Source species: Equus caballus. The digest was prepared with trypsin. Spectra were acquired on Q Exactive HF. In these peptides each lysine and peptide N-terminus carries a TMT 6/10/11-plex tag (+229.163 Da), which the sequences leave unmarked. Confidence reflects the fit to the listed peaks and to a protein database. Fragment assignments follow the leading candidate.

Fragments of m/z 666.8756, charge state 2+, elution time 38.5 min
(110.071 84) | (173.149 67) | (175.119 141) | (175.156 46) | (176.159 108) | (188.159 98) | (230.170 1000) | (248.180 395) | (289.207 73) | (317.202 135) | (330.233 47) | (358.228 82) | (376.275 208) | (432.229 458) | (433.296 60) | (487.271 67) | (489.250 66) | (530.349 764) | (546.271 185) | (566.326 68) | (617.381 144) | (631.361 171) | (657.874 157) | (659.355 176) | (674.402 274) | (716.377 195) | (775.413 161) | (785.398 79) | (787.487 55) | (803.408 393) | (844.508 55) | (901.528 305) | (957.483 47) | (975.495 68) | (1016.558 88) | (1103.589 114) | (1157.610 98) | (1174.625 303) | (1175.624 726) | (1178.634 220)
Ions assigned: y1 (376.275); y2 (433.296); y3 (530.349); y4 (617.381); y5 (674.402); y6 (787.487); y7 (844.508); y8 (901.528); y9 (1016.558); b1 (317.202); b2 (432.229); b3 (489.250); b4 (546.271); b5 (659.355); b6 (716.377); b7 (803.408); b9 (957.483); b7-H2O (785.398); a1 (289.207); a5 (631.361); a7 (775.413); precursor-H2O^2 (657.874); tag ion (230.170)
Hits:
1) SDGGLGSPGK	0.99
Mods: only the fixed ones
Calculated mass: 1331.7451 Da
Intensity explained: 66%
Bonds covered: 9 of 9
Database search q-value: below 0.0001
Neutral mass: 1331.737 Da
Order not fixed by the main ion series: none